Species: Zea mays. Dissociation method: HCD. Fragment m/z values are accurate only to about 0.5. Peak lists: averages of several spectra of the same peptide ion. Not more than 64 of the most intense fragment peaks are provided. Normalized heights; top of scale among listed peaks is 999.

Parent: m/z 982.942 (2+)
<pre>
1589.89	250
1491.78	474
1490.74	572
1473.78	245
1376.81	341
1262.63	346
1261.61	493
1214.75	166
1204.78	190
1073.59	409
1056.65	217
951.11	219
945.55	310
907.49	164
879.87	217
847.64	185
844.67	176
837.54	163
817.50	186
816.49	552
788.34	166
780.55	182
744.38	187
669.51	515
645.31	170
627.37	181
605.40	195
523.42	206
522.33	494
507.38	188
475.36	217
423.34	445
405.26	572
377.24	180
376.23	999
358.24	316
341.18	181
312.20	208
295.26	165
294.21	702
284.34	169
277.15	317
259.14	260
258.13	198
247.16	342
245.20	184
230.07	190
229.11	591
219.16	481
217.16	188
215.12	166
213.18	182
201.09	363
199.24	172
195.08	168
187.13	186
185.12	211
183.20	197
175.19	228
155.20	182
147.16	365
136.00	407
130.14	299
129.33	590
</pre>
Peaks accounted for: y1 147.16, y2 294.21, y3 423.34, y4 522.33, y5 669.51, y6 816.49, y7 945.55, y8 1073.59, y9 1204.78, y10 1261.61, y11 1376.81, y12 1490.74, y13 1589.89, b2 229.11, b3 376.23, b4 475.36, y3-H2O 405.26, y8-NH3 1056.65, y12-NH3 1473.78, b3-H2O 358.24, b7-NH3 744.38, a2 201.09, b3 M+1 377.24, y4 M+1 523.42, y6 M+1 817.50, y10 M+1 1262.63, y12 M+1 1491.78
Call: VEM[Oxidation]VNDGMQEFFVEFK (near certain, 99%)
Elemental formula: C88H129N19O28S2
Monoisotopic mass: 1963.8696 Da
Matched intensity: 57%
Backbone bonds with an ion: 14 of 15
Order not shown by the fragments: V1-E2